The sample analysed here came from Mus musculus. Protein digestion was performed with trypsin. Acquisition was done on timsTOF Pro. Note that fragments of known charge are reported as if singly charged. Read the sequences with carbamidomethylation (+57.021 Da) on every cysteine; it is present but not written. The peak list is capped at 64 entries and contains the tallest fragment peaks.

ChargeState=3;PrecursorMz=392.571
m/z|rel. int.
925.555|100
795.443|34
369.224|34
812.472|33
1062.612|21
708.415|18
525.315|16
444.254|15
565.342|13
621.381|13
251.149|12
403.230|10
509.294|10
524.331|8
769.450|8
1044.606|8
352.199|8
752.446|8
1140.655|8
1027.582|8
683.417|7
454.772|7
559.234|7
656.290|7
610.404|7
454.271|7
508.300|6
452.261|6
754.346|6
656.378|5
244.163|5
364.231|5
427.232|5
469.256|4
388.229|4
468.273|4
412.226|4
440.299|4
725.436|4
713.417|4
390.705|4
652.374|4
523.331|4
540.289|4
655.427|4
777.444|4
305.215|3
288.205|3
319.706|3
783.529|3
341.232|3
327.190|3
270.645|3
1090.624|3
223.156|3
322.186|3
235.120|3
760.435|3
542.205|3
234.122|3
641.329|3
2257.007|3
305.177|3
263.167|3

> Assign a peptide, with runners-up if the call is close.
IHLSSIRPPR, confident

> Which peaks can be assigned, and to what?
ion	m/z
y3 +PPR	369.22
y4^2+ +R	263.17
y5^2+ +I	319.71
y6 +S	725.44
y7 +S	812.47
y8 +L	925.56
y9 +H	1062.61
b2 +IH	251.15
b3 +L	364.23
y3-NH3	352.20
y4-NH3	508.30
y5-NH3	621.38
y6-NH3	708.42
y7-NH3	795.44
y8-H2O^2+	454.27
y8-NH3^2+	454.77
y9-H2O	1044.61
b8-NH3^2+	444.25
a2	223.16

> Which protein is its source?
Staphylococcal nuclease domain-containing protein 1 (Snd1, Q78PY7), residues 368 to 377.

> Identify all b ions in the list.
b2 and b3.